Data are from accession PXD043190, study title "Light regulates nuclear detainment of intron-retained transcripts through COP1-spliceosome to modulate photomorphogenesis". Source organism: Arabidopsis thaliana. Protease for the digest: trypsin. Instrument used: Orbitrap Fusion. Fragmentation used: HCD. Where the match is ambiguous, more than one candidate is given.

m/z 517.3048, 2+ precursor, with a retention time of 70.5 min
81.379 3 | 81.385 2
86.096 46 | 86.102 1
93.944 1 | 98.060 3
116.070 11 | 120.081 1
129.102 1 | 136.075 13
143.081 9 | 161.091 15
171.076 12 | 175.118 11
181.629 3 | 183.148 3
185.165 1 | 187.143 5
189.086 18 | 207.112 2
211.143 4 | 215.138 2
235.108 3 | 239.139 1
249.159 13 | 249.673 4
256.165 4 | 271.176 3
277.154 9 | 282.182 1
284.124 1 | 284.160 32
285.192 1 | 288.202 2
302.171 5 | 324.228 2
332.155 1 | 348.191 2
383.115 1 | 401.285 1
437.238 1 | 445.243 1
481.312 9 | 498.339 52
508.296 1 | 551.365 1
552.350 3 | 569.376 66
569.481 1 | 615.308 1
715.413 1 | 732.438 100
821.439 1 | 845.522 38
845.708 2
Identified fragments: 86.096 -> immonium L/I, 136.075 -> immonium Y, 161.091 -> a2, 171.076 -> b2-H2O, 175.118 -> y1, 183.148 -> int(PL-CO), 187.143 -> int(TL-CO), 189.086 -> b2, 207.112 -> int(YA-CO), 211.143 -> int(PL), 215.138 -> int(TL), 235.108 -> int(YA), 249.159 -> int(LY-CO), 249.673 -> y4 2+, 271.176 -> y2-NH3, 277.154 -> int(LY), 282.182 -> int(APL), 284.160 -> b3-H2O, 285.192 -> y5 2+, 288.202 -> y2, 302.171 -> b3, 324.228 -> int(PLI), 348.191 -> int(LYA), 401.285 -> y3, 445.243 -> int(LYAP), 481.312 -> y4-NH3, 498.339 -> y4, 508.296 -> prec-H2O 2+, 552.350 -> y5-NH3, 569.376 -> y5, 615.308 -> b6-H2O, 715.413 -> y6-NH3, 732.438 -> y6, 845.522 -> y7
Proposed peptides:
1) STLYAPLIR (99%)
Calculated monoisotopic mass: 1032.5968 Da; Matched intensity: 90%; Cleavages seen: 7 of 8; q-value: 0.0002; Observed mass: 1032.595 Da; Peptide ends: one end was not made by the enzyme